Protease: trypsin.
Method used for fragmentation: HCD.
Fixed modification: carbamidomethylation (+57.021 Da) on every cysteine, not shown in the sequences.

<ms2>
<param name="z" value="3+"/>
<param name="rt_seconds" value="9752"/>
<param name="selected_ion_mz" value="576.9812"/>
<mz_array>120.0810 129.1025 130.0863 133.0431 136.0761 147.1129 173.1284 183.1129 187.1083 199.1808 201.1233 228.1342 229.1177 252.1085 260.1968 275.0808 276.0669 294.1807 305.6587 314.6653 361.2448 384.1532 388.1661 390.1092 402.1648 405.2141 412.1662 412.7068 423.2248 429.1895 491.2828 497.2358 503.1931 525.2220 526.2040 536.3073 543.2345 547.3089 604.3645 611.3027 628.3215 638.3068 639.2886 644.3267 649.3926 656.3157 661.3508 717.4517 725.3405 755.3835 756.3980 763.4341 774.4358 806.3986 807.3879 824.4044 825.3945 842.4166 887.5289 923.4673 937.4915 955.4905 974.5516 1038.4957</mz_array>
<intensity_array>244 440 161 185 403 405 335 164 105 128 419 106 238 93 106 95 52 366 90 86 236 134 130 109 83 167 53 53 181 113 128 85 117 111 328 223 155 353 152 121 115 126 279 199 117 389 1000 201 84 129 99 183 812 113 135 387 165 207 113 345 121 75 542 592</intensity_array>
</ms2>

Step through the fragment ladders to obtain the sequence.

The precursor has m/z 576.9812 and charge 3+, which gives a neutral mass of 1727.922 Da.

Series: y; read from: C-terminus; start: water plus a proton (19.018):
y1 147.1129: +128.0951 = K
y2 260.1968: +113.0839 = L/I
y3 361.2448: +101.0480 = T
y? 547.3089: +186.0641 = possibly W, or A + D, or E + G
y? 661.3508: +114.0419 = N
y? 774.4358: +113.0850 = L/I
y? 974.5516: +200.1158 = possibly L/I + S, or T + V
Last y ion to whole peptide (MH+): 754.38 = a gap, left open

The b ions, taken from the N-terminus, build up from a proton (1.007):
b? 429.1895: +428.1822 = a gap, left open
b? 543.2345: +114.0450 = N
b? 656.3157: +113.0812 = L/I
b? 755.3835: +99.0678 = V
b? 842.4166: +87.0331 = S

Across the two ladders, b 842.4166 to the complement of y 774.4358: 113.08 = L/I

Partial sequence: [428.1822 Da]NLVSLLN[186.0641 Da]TLK. L stands for leucine or isoleucine, which have the same mass.

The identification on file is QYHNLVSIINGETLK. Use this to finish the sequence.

428.1822 = QYH (calculated 428.181)
186.0641 = GE (calculated 186.064)
Total: 1727.921 Da calculated, 1727.922 Da from the precursor.

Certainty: 99%
Matched peaks:
y1-18	129.1025
y1-17	130.0863
imm. Y	136.0761
y1	147.1129
internal-SI-28	173.1284
internal-SI-18	183.1129
internal-VS	187.1083
internal-SI	201.1233
internal-NL	228.1342
internal-HN	252.1085
y2	260.1968
y3	361.2448
internal-NGET	402.1648
b3-17	412.1662
b7-18^2	412.7068
b3	429.1895
b4-18	525.2220
b4-17	526.2040
b4	543.2345
y5	547.3089
a5	628.3215
b5-18	638.3068
b5-17	639.2886
y6-17	644.3267
b5	656.3157
y6	661.3508
b6	755.3835
y7	774.4358
b7-18	824.4044
b7-17	825.3945
b7	842.4166
b8-18	937.4915
y9	974.5516